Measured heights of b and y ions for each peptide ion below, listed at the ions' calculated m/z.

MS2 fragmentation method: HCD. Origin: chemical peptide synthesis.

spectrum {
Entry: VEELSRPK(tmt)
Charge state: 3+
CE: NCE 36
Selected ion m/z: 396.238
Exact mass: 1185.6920
Peak m/z,I(rel),label
229.118,18,b2
237.168,9,y2²⁺
315.218,4,y3²⁺
358.734,22,y4²⁺
376.276,56,y1
415.276,43,y5²⁺
473.328,88,y2
479.798,98,y6²⁺
544.319,100,y7²⁺
}

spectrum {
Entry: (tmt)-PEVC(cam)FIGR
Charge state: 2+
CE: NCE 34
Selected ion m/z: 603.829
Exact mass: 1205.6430
Peak m/z,I(rel),label
175.119,91,y1
232.140,21,y2
345.224,10,y3
456.266,66,b2
492.293,12,y4
555.334,47,b3
652.324,21,y5
715.365,73,b4
751.392,62,y6
862.433,100,b5
880.435,15,y7
975.517,42,b6
1032.539,56,b7
}

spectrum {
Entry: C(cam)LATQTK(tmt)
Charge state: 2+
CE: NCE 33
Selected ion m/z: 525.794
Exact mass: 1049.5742
Peak m/z,I(rel),label
274.122,100,b2
345.159,57,b3
376.276,35,y1
477.323,71,y2
605.382,47,y3
706.430,83,y4
777.467,93,y5
}

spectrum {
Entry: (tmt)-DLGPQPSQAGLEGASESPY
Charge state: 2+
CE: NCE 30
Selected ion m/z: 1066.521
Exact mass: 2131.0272
Peak m/z,I(rel),label
182.081,3,y1
279.134,100,y2
345.197,7,b1
366.166,31,y3
458.281,9,b2
515.303,7,b3
612.355,1,b4
740.414,65,b5
837.467,2,b6
839.342,1,y8
924.499,8,b7
1009.447,2,y10
1052.557,16,b8
1123.594,19,b9
1180.616,9,b10
1293.700,11,b11
1392.628,3,y14
1422.743,12,b12
1479.764,3,b13
1550.801,7,b14
1637.833,3,b15
1766.876,6,b16
1853.908,6,b17
}

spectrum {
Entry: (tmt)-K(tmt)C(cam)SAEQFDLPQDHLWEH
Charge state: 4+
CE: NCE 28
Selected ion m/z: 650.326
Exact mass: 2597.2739
Peak m/z,I(rel),label
156.077,28,y1
285.119,3,y2
361.174,3,y5²⁺
453.268,6,b4²⁺
471.199,4,y3
517.789,14,b5²⁺
522.244,2,y12³⁺
531.244,28,y8²⁺
581.818,23,b6²⁺
584.283,3,y4
587.786,25,y9²⁺
655.352,5,b7²⁺
672.340,7,b13³⁺
710.035,6,b14³⁺
712.866,100,b8²⁺
721.342,4,y5
769.408,24,b9²⁺
772.061,3,b15³⁺
815.075,12,b16³⁺
836.369,4,y6
939.477,3,b12²⁺
964.427,2,y7
1061.480,9,y8
}

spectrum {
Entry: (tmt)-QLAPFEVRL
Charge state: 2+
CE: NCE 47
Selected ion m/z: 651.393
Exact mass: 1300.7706
Peak m/z,I(rel),label
132.102,2,y1
288.203,9,y2
358.229,100,b1
387.271,37,y3
471.313,67,b2
542.350,86,b3
639.403,4,b4
663.382,1,y5
760.435,7,y6
786.471,10,b5
831.472,11,y7
915.514,6,b6
944.556,4,y8
}

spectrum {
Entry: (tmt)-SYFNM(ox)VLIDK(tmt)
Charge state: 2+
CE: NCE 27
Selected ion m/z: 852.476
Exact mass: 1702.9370
Peak m/z,I(rel),label
317.202,15,b1
376.276,100,y1
480.266,18,b2
491.303,24,y2
604.387,21,y3
627.334,19,b3
717.471,25,y4
741.377,14,b4
816.539,13,y5
888.412,7,b5
963.575,5,y6
987.481,11,b6
1077.618,7,y7
1100.565,10,b7
1213.649,11,b8
1224.686,7,y8
1328.676,35,b9
1387.749,4,y9
}

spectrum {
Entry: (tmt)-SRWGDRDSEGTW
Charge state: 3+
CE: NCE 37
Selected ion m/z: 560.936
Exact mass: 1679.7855
Peak m/z,I(rel),label
205.097,100,y1
237.155,28,b2²⁺
306.145,28,y2
317.202,10,b1
416.219,59,b5²⁺
551.783,28,b7²⁺
659.820,13,b9²⁺
688.331,26,b10²⁺
738.855,13,b11²⁺
831.431,26,b5
850.369,18,y7
1208.497,13,y10
}

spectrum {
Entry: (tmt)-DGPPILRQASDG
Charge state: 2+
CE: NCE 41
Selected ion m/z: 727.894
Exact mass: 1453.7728
Peak m/z,I(rel),label
191.066,5,y2
278.098,2,y3
345.197,53,b1
402.219,38,b2
489.800,9,b7²⁺
499.271,27,b3
596.324,8,b4
632.864,3,b10²⁺
633.295,6,y6
690.378,13,b11²⁺
709.408,60,b5
746.379,6,y7
822.492,20,b6
859.463,3,y8
956.516,12,y9
1053.569,20,y10
1110.590,100,y11
}

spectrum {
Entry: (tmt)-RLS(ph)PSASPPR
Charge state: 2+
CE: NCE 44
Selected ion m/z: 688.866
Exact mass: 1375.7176
Peak m/z,I(rel),label
175.119,100,y1
272.172,24,y2
369.224,72,y3
386.271,96,b1
456.257,26,y4
499.355,10,b2
527.294,15,y5
614.326,5,y6
711.378,99,y7
}